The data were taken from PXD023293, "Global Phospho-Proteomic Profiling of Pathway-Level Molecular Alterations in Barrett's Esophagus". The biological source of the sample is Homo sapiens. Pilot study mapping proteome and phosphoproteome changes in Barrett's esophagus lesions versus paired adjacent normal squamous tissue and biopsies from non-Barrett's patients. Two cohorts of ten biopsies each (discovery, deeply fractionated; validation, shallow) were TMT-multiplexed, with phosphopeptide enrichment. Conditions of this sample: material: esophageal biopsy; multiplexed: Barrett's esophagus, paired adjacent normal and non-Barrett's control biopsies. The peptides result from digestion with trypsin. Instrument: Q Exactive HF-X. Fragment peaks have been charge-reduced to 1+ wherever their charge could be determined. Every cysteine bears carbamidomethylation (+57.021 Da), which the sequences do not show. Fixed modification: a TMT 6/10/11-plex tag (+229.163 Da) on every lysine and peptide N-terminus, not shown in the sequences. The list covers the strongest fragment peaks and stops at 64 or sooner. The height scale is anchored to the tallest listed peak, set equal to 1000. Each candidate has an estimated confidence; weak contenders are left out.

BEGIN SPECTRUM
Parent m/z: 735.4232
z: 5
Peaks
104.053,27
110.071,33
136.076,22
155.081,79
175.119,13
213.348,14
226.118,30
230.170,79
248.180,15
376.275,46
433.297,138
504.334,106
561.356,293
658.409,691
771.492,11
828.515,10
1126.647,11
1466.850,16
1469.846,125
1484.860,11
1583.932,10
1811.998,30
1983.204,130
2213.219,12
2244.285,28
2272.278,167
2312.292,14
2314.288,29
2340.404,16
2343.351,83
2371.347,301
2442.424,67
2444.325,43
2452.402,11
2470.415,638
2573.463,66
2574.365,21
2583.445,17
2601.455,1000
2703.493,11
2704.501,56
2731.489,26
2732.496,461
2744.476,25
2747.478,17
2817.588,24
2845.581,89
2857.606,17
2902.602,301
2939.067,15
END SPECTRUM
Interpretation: GPKGPEEKKDCEVVMMIGLPGAGK
Confidence: confident, 99%
Calculated monoisotopic mass: 3672.0791 Da | Precursor error: +0.1 ppm | Explained intensity: 90% | Cleavages seen: 13 of 23 | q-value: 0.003 | Measured neutral mass: 3672.080 Da
Fragment assignments: 104.053 (immonium M), 155.081 (internal-GP), 226.118 (internal-PGA), 230.170 (tag ion), 376.275 (y1), 433.297 (y2), 504.334 (y3), 561.356 (y4), 658.409 (y5), 771.492 (y6), 828.515 (y7), 1983.204 (b10), 2244.285 (a12), 2272.278 (b12), 2343.351 (a13), 2371.347 (b13), 2442.424 (a14), 2452.402 (b14-H2O), 2470.415 (b14), 2573.463 (a15), 2583.445 (b15-H2O), 2601.455 (b15), 2704.501 (a16), 2732.496 (b16), 2817.588 (a17), 2845.581 (b17), 2902.602 (b18)